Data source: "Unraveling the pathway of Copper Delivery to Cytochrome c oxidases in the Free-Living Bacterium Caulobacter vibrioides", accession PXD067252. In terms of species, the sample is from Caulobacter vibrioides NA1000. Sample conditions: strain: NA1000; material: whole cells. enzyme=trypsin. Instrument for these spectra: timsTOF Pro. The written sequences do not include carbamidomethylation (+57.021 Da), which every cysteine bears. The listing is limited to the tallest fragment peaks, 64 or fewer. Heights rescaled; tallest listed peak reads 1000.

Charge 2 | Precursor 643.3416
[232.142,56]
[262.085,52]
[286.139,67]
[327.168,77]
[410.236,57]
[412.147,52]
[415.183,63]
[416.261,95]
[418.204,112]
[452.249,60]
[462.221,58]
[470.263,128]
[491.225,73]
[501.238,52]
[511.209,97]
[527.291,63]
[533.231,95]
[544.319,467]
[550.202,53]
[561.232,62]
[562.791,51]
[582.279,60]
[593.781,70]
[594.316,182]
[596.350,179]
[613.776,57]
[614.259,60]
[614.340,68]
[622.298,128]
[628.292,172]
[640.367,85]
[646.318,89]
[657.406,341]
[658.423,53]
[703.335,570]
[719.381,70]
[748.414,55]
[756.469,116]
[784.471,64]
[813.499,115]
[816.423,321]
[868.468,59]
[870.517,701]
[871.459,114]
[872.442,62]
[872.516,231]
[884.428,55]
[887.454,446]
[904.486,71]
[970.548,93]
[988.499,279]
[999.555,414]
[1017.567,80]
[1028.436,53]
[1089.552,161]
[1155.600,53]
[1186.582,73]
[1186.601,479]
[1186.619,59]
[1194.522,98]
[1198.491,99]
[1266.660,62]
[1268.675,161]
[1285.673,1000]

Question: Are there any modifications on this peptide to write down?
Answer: No modifications to list.

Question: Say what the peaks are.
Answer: 232.142 [y2], 286.139 [GLD internal], 415.183 [LDAD internal], 418.204 [y4], 452.249 [b5-H2O], 470.263 [b5], 533.231 [y5], 640.367 [b7], 646.318 [y6], 703.335 [y7], 816.423 [y8], 868.468 [b9], 887.454 [y9], 988.499 [y10], 1089.552 [y11], 1186.601 [y12], 1285.673 [precursor]

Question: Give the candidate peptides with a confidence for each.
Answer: {"VPTTAIGLDADGR": "99%"}

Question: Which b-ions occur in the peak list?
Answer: b5, b7 and b9.

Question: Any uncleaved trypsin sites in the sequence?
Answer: Missed sites: 0.